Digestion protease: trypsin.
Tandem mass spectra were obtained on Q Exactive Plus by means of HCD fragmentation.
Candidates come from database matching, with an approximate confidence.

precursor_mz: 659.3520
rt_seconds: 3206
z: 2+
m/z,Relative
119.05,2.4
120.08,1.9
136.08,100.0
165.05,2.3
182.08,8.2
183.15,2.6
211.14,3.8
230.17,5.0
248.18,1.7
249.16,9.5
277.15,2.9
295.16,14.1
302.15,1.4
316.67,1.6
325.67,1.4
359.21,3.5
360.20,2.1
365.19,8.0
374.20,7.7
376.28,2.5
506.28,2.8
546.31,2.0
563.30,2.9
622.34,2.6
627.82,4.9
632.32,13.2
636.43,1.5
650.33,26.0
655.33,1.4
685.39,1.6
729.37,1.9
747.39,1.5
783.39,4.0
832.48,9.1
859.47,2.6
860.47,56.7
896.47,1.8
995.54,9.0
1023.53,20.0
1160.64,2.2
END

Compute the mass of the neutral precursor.
(m/z − 1.00728) × 2 = 1316.689 Da.

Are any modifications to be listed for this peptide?
Yes, this peptide carries a TMT 6/10/11-plex tag on the N-terminus.

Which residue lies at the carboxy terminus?
Y (tyrosine).

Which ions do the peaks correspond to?
imm F (120.08) | imm Y (136.08) | y_1 (182.08) | PL-CO internal (183.15) | PL internal (211.14) | cleaved tag (230.17) | y_2-H2O (277.15) | y_2 (295.16) | b_1 (359.21) | b_2 (506.28) | b_3 (563.30) | a_4 (622.34) | b_4-H2O (632.32) | b_4 (650.33) | b_5-H2O (729.37) | b_5 (747.39) | a_6 (832.48) | b_6 (860.47) | a_7 (995.54) | b_7 (1023.53)

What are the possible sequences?
[TMT6plex]-EFGSPLYIY (prob. 0.99)